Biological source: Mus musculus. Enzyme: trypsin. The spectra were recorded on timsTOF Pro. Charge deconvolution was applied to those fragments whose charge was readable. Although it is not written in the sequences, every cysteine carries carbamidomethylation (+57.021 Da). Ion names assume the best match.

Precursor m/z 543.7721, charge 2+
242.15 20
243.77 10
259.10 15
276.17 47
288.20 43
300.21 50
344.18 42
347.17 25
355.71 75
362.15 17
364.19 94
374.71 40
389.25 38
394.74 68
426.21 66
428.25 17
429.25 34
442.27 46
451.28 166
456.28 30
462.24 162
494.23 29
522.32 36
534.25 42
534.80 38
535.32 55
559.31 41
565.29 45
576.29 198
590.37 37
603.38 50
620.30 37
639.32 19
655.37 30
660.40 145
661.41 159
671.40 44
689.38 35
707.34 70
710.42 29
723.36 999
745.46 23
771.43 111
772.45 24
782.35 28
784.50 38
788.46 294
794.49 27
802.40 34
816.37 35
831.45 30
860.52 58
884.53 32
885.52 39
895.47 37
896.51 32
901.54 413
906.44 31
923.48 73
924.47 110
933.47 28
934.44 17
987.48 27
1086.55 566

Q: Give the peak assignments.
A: 288.20 y2 | 576.29 y4 | 723.36 y5 | 923.48 y6 | 462.24 y6(2+) | 364.19 b2 | 639.32 b4 | 906.44 y6-17 | 494.23 b3-17 | 1086.55 parent

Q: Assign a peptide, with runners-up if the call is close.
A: YK(lac)FQCLR
P(correct): 90%
Could also be: none close

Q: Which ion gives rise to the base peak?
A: m/z 723.36 is identified as y5, representing the last 5 residues (FQCLR), charge 1+.

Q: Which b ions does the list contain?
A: b2 and b4.

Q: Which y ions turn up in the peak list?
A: y2, y4, y5 and y6.